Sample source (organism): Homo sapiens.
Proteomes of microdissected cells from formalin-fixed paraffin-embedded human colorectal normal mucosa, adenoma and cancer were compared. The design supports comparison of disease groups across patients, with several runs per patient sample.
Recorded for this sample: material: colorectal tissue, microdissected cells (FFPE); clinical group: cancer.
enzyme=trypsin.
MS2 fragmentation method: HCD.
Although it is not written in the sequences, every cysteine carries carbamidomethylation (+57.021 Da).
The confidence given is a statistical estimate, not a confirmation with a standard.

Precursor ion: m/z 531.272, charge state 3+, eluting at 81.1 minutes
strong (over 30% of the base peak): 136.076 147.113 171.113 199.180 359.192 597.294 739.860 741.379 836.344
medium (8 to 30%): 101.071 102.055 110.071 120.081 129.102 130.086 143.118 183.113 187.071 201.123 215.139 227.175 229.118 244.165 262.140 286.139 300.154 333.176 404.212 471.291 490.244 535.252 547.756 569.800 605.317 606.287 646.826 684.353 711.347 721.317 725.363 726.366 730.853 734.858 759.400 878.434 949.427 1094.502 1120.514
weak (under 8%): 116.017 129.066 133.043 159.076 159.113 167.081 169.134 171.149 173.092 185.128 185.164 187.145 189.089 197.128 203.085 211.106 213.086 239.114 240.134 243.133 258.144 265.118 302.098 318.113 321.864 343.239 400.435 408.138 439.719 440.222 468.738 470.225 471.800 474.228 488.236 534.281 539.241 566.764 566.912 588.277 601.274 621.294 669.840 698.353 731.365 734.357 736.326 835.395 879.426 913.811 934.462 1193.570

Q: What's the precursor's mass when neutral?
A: The neutral mass is 1590.794 Da, from (m/z − 1.00728) × 3.

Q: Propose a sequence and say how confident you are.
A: LGEVVN(+0.98)THGPVEPDK
Confidence: almost certain, 99%

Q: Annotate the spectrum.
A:
| m/z | ion |
|---|---|
| 359.19 | y3+ |
| 739.86 | y14++ |
| 741.38 | y7+ |
| 171.11 | b2+ |
| 147.11 | y1+ |
| 597.29 | y11++ |
| 129.10 | y1-H2O+ |
| 102.06 | immonium E |
| 646.83 | y12++ |
| 286.14 | int(GEV) |
| 143.12 | a2+ |
| 130.09 | y1-NH3+ |
| 490.24 | y9++ |
| 547.76 | y10++ |
| 711.35 | y13++ |
| 262.14 | y2+ |
| 1094.50 | y10+ |
| 684.35 | y6+ |
| 300.15 | b3+ |
| 110.07 | immonium H |
| 878.43 | y8+ |
| 730.85 | y14-H2O++ |
| 470.23 | y4-H2O+ |
| 440.22 | y8++ isotope |
| 488.24 | y4+ |
| 439.72 | y8++ |
| 1193.57 | y11+ |
| 539.24 | y10-NH3++ |
| 588.28 | y11-H2O++ |